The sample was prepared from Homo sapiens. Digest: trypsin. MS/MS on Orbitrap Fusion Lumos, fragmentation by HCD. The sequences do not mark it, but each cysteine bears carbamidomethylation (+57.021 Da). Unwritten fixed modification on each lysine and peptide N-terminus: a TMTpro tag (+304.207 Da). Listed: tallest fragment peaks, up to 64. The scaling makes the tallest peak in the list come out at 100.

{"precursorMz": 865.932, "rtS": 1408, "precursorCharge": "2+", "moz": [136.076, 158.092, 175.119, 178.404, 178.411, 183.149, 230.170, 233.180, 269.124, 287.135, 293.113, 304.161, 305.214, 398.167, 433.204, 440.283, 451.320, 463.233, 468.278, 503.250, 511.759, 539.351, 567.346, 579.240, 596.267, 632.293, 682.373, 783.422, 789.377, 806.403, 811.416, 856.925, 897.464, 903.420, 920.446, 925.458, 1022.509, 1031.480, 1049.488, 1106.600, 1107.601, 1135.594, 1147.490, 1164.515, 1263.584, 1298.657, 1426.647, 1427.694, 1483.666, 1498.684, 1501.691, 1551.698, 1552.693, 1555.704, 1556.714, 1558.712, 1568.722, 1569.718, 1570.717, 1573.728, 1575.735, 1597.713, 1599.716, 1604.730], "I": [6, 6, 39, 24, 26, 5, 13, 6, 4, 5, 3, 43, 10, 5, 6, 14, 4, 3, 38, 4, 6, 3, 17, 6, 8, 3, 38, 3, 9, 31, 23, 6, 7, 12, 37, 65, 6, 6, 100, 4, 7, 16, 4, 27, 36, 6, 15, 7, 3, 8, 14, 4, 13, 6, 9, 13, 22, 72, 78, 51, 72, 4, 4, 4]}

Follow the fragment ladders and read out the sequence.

For precursor m/z 865.932 and charge 2+: neutral mass 1729.849 Da.

y ladder as read from the C-terminus, with water plus a proton (19.018) as the base:
y1 175.119: +156.101 = R
y2 304.161: +129.042 = E
y3 433.204: +129.043 = E
y4 596.267: +163.063 = Y
y6 806.403: +210.136 = a gap consistent with L/I + P
y7 920.446: +114.043 = N
y8 1049.488: +129.042 = E
y9 1164.515: +115.027 = D
y10 1263.584: +99.069 = V
How far from the last y ion to MH+? 467.27 = Y with the terminal +304.21

The b ladder begins at 1.007 (a proton) and is read from the N-terminus:
b1 468.278: +467.271 = Y with the terminal +304.21
b2 567.346: +99.068 = V
b3 682.373: +115.027 = D
b4 811.416: +129.043 = E
b5 925.458: +114.042 = N
b6 1022.509: +97.051 = P
b7 1135.594: +113.085 = L/I
b8 1298.657: +163.063 = Y
b9 1427.694: +129.037 = E
From the last b ion to the whole peptide (MH+ - H2O): 285.15 = a gap consistent with E + R, or V + W

The match is the peptide YVDENPLYEER. Its calculated mass is 1729.848 Da. Note that the steps do not separate L from I.

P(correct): 99%
Fragment matches:
ion	m/z
y1	175.119
y2	304.161
y3	433.204
y4	596.267
y6	806.403
y7	920.446
y8	1049.488
y9	1164.515
y10	1263.584
y10++	632.293
b1	468.278
b2	567.346
b3	682.373
b4	811.416
b5	925.458
b6	1022.509
b7	1135.594
b8	1298.657
b9	1427.694
y1-NH3	158.092
y2-NH3	287.135
y4-NH3	579.240
y6-NH3	789.377
y7-NH3	903.420
y8-H2O	1031.480
y9-NH3	1147.490
a1	440.283
a2	539.351
a4	783.422
a5	897.464
a7	1107.601
p-H2O++	856.925
internal YE	293.113
internal PLYE	503.250
immonium Y	136.076
cleaved tag	305.214